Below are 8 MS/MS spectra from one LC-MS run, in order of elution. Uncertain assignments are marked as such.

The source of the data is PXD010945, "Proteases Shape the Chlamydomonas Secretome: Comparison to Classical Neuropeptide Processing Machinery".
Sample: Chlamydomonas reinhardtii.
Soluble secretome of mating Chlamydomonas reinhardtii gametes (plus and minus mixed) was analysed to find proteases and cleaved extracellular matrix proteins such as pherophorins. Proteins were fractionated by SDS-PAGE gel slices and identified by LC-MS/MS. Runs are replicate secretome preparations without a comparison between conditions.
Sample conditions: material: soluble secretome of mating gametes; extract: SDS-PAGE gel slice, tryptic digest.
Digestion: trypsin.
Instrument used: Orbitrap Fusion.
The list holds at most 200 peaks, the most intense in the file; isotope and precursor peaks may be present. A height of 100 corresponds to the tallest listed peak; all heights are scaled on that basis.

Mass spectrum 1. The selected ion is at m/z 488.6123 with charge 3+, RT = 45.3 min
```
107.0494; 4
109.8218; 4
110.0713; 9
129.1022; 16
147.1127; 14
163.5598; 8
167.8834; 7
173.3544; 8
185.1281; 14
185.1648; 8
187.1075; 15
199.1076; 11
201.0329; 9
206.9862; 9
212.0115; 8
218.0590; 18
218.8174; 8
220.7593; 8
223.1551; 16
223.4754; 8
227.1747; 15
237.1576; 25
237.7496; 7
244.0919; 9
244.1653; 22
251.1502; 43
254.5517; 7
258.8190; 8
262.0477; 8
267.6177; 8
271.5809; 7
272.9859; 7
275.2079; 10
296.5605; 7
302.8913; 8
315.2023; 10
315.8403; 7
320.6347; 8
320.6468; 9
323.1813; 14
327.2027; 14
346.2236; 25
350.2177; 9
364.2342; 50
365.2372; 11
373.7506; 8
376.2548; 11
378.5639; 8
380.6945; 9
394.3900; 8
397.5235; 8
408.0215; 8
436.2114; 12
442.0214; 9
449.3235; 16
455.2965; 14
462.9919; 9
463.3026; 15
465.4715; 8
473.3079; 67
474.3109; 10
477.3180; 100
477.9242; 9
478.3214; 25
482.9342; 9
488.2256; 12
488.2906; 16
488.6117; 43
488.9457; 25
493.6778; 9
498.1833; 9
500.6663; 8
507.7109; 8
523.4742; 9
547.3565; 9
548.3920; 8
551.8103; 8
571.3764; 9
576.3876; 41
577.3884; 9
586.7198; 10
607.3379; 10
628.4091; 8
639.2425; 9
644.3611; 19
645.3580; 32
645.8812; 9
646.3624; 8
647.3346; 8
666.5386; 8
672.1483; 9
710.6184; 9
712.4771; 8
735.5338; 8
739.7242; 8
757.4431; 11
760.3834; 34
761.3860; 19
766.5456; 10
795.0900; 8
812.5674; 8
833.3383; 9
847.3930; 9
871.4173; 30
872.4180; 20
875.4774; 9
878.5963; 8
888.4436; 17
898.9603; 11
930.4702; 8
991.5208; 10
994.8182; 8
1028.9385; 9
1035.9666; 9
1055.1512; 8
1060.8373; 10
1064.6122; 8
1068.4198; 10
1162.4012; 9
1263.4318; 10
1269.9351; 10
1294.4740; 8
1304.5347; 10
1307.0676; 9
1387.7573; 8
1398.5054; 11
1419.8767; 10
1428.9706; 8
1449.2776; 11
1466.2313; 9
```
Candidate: no reliable match

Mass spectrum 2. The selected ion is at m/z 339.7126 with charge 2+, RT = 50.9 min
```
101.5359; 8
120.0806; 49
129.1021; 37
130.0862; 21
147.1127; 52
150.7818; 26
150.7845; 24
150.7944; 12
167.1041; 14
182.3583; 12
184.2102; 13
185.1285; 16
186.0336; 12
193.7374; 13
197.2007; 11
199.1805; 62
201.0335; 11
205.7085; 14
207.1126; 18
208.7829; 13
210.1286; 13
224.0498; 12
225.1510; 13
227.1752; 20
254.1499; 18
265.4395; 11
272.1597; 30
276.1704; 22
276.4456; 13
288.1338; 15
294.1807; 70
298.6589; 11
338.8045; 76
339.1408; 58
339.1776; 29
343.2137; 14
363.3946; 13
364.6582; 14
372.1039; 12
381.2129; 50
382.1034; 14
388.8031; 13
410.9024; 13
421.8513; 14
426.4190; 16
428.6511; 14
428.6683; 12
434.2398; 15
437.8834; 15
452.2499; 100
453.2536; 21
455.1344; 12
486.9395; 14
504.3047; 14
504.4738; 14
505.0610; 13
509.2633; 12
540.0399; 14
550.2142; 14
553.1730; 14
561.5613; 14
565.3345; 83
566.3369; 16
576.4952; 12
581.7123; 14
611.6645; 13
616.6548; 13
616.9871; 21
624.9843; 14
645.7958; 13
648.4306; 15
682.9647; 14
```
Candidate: unidentified

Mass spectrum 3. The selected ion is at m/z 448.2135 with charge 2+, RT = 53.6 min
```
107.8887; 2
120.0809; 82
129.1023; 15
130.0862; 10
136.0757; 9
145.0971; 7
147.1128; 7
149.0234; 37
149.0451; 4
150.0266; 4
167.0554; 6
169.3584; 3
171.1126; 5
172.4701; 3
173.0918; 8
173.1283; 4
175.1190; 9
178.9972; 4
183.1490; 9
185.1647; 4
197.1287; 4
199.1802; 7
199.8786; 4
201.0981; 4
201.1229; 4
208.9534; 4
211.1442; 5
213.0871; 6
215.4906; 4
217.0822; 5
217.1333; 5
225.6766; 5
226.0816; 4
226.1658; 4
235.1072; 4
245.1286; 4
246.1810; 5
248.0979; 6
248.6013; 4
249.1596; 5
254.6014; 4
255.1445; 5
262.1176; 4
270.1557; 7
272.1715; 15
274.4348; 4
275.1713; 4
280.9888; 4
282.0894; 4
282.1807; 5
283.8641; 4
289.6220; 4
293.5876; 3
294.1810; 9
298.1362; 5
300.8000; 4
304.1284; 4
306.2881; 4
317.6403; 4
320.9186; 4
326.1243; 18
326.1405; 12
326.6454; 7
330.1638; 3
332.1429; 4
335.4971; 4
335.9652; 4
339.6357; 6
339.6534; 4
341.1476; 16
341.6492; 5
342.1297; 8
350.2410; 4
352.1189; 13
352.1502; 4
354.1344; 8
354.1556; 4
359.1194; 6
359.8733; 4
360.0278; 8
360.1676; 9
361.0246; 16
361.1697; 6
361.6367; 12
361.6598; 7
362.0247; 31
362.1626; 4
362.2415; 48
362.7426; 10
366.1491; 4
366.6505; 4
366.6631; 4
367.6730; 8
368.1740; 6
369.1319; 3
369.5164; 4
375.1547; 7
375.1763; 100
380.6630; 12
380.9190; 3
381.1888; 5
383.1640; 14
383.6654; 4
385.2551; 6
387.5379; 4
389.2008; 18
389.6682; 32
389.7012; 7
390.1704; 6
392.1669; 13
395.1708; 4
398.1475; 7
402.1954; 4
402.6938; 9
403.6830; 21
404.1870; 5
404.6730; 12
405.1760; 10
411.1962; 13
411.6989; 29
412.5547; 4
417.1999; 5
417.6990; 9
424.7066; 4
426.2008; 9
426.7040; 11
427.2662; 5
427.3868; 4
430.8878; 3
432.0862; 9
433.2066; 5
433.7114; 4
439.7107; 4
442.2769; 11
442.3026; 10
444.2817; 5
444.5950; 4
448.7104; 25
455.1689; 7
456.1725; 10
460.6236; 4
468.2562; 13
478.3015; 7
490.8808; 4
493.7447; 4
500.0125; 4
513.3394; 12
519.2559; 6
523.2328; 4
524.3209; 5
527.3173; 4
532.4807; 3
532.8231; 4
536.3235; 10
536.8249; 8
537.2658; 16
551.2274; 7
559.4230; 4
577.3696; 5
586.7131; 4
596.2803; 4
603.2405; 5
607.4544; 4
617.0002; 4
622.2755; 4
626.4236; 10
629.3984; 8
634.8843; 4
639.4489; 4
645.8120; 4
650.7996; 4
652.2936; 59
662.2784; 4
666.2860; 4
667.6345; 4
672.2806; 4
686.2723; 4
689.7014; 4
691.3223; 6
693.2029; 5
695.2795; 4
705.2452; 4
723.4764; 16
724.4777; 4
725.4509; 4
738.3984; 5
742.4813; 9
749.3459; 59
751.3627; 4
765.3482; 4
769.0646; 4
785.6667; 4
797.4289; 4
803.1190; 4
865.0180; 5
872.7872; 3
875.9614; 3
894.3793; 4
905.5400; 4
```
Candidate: unidentified

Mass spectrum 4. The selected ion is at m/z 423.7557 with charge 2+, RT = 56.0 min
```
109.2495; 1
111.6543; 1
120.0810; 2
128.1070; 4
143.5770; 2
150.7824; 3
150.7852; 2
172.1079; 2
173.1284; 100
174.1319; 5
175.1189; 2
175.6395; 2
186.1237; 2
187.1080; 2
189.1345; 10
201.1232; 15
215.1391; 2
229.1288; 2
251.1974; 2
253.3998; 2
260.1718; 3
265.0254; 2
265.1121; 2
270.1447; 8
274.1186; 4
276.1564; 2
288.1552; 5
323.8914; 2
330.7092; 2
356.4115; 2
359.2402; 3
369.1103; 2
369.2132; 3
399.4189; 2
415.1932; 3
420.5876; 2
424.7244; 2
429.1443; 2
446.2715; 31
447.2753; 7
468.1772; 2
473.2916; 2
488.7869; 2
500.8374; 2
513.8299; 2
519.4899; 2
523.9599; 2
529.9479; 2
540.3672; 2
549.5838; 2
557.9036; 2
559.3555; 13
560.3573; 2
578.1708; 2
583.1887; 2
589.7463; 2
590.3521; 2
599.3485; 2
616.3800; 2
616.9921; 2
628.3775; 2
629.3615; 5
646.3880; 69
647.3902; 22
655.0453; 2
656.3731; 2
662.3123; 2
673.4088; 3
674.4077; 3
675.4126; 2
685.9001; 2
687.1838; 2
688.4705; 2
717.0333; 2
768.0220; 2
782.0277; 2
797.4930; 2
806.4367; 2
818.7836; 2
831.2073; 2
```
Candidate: LSSLLASR (50%)
Peak identities: 175.1189 is y1+; 446.2715 is y4+; 559.3555 is y5+; 646.3880 is y6+; 201.1232 is b2+; 288.1552 is b3+; 628.3775 is y6-H2O+; 629.3615 is y6-NH3+; 270.1447 is b3-H2O+; 173.1284 is a2+; 174.1319 is a2+ 13C; 447.2753 is y4+ 13C; 560.3573 is y5+ 13C; 647.3902 is y6+ 13C

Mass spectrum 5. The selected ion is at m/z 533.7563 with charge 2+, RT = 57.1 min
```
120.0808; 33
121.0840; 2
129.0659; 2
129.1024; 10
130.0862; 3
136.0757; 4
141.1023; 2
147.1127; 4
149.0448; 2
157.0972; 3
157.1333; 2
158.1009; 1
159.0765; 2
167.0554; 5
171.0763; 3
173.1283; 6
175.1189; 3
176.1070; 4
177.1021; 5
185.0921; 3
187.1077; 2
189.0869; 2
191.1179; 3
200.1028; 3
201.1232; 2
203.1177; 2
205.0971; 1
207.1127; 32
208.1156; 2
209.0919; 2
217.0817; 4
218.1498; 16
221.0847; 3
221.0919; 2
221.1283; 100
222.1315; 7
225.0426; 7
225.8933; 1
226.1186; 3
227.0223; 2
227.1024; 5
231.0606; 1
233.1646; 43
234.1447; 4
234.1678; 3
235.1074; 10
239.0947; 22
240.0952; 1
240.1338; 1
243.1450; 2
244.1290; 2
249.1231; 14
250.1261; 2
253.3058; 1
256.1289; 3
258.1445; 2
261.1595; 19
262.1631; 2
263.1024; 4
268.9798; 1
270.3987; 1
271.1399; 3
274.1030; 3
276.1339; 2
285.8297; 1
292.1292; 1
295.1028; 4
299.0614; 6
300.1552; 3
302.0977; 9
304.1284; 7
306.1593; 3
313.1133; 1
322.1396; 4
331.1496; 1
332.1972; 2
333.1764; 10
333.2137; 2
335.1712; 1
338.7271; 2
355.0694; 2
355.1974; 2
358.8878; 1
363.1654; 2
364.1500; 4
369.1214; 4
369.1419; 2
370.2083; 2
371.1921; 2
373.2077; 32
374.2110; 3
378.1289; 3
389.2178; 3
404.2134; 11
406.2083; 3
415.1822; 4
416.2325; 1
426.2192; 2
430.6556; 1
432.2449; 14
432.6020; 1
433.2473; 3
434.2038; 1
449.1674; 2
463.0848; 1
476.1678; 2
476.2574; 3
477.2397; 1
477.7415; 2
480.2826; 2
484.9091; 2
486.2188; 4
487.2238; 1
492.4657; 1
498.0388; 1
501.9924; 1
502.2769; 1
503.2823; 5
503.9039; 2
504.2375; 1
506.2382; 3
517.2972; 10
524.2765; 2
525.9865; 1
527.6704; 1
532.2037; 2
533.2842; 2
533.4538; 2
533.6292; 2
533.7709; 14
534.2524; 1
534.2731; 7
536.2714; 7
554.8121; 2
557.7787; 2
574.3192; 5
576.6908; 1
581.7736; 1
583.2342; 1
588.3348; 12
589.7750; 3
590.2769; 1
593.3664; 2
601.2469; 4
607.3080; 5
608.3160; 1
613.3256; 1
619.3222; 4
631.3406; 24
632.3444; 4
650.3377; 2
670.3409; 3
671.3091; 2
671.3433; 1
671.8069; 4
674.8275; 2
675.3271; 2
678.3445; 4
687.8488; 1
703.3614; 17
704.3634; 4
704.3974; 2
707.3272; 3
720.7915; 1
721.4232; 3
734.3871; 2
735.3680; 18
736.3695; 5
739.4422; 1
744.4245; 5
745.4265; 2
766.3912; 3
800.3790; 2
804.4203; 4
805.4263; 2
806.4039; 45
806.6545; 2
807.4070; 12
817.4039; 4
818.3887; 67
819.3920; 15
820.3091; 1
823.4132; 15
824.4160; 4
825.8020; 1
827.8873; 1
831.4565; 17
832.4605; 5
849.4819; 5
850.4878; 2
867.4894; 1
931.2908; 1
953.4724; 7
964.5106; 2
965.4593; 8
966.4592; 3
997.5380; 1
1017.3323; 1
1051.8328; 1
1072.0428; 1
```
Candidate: unassigned

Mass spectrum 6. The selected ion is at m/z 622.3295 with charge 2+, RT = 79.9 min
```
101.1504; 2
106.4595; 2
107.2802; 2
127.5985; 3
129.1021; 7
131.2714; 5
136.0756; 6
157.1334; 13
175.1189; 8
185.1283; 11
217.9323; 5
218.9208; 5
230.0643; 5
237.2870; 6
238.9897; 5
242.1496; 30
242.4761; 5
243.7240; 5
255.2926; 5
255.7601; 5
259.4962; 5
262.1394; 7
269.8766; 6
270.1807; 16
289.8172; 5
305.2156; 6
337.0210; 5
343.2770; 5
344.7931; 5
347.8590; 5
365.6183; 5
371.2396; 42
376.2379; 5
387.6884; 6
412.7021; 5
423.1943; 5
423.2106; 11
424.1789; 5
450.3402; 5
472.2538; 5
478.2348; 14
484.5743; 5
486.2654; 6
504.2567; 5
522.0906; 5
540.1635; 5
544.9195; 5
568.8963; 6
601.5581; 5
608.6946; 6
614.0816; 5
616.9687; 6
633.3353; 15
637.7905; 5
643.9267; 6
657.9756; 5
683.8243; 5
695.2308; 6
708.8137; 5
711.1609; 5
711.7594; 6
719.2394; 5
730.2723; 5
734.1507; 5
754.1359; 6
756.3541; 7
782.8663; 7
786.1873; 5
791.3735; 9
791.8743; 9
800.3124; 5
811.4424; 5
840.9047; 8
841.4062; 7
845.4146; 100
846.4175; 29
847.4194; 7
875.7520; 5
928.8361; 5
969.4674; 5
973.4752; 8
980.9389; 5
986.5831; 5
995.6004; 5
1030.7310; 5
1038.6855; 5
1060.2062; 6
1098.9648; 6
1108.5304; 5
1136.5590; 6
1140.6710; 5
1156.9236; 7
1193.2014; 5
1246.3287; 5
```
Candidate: no reliable match

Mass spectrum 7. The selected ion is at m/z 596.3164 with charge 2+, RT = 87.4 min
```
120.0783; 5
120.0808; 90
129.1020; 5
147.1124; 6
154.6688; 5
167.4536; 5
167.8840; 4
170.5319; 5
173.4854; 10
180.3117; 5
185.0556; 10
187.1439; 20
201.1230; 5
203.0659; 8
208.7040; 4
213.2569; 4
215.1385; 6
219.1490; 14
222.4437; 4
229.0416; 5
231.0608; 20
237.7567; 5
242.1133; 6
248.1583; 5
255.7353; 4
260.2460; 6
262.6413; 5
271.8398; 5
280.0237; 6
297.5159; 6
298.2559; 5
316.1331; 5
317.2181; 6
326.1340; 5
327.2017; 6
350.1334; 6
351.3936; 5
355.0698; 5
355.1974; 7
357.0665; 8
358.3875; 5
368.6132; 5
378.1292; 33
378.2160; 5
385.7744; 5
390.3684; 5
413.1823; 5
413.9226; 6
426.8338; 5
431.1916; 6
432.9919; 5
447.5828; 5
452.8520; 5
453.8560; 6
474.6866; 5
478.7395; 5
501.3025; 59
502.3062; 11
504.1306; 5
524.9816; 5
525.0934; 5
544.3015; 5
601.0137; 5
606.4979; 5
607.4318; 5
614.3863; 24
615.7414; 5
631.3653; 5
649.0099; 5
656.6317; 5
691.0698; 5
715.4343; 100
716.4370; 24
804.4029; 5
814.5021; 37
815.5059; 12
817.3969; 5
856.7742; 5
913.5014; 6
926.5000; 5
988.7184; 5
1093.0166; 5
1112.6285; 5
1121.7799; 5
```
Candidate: unassigned

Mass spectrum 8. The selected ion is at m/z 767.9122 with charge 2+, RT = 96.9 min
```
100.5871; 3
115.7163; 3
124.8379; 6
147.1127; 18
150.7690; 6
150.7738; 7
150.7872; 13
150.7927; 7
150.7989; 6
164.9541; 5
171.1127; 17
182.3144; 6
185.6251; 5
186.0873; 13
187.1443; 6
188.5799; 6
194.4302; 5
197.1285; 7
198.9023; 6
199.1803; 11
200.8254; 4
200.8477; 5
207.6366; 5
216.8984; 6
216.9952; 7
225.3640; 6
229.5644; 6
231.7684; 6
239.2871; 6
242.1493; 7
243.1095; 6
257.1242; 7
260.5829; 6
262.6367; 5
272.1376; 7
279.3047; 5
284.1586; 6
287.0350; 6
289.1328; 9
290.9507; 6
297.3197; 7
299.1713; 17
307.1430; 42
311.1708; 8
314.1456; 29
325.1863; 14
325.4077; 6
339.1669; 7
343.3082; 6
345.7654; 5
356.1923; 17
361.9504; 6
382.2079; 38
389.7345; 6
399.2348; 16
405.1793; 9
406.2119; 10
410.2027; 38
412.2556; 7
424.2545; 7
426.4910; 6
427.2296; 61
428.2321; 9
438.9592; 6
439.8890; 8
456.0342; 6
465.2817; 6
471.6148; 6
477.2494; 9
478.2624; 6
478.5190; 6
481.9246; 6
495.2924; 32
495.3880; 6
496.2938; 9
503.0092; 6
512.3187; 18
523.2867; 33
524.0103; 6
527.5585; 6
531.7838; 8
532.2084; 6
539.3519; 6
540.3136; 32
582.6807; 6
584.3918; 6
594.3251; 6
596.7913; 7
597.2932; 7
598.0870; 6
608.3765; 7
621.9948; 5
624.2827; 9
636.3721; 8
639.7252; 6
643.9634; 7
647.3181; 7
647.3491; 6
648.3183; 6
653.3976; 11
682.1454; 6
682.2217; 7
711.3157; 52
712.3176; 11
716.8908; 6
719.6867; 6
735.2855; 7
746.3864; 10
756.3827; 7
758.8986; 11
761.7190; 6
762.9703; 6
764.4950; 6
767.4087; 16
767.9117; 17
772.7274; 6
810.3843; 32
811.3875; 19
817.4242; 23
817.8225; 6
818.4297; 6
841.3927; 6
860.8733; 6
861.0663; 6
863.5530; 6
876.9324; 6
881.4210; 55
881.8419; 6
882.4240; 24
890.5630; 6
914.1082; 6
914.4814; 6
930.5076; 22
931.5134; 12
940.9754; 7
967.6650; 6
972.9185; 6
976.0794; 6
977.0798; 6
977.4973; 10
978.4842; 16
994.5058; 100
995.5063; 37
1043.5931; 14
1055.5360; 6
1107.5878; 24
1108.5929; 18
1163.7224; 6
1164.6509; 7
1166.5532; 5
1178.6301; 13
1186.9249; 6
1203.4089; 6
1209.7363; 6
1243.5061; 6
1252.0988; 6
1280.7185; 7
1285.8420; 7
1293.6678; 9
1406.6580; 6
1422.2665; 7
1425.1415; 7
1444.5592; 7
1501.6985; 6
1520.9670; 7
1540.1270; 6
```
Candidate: unidentified